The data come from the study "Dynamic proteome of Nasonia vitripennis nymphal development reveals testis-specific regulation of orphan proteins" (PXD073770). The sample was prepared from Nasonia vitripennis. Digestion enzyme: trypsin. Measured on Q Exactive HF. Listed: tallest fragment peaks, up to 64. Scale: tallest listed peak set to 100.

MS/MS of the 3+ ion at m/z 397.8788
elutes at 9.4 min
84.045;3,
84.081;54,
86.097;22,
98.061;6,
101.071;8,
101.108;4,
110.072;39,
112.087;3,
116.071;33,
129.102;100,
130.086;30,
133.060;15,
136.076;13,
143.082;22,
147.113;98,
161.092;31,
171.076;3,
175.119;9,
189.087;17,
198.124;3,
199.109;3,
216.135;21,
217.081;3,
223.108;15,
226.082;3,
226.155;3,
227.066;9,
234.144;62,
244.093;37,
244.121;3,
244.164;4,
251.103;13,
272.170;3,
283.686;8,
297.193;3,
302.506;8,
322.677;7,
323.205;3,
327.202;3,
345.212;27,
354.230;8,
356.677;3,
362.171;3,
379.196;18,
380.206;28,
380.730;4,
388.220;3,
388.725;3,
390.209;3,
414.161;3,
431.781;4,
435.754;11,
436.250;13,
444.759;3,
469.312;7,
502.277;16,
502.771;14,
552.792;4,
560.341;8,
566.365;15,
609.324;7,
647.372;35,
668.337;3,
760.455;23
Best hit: STDQLSSKPTK [0.98]
Mods: none | Molecular formula: C49H86N14O20 | Theoretical neutral mass: 1190.6143 Da | Explained intensity: 56% | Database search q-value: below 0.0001 | Stretches of unproven order: S7-K8, P9-T10
What each peak is: 147.11 y1+; 345.21 y3+; 560.34 y5+; 647.37 y6+; 760.46 y7+; 380.73 y7++; 444.76 y8++; 502.28 y9++; 552.79 y10++; 189.09 b2+; 129.10 y1-H2O+; 130.09 y1-NH3+; 116.07 y2-NH3++; 327.20 y3-H2O+; 435.75 y8-H2O++; 436.25 y8-NH3++; 171.08 b2-H2O+; 414.16 b4-H2O+; 161.09 a2+; 84.05 immonium Q-NH3; 84.08 immonium K-NH3; 86.10 immonium L/I; 101.07 immonium Q; 101.11 immonium K